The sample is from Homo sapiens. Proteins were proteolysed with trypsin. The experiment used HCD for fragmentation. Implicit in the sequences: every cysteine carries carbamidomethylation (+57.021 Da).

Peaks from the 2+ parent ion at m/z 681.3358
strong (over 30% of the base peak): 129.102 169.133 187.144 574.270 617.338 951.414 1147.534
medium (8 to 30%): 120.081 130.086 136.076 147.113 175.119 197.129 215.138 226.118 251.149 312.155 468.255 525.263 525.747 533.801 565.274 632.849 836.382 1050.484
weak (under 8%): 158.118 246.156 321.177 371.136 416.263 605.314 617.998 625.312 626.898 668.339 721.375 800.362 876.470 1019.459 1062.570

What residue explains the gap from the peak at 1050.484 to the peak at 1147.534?
The distance between the peaks is 97.050, which fits the residue mass of proline (P), 97.053.

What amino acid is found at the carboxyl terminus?
K, lysine.

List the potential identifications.
  TLPVDSSHGFSSK (99%)

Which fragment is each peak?
  120.081 Imm-F
  129.102 y1-H2O+
  130.086 y1-NH3+
  147.113 y1+
  187.144 a2+
  197.129 b2-H2O+
  215.138 b2+
  312.155 int. PVD
  321.177 y3+
  525.263 y5+
  525.747 y10++
  574.270 y11++
  836.382 y8+
  951.414 y9+
  1050.484 y10+
  1147.534 y11+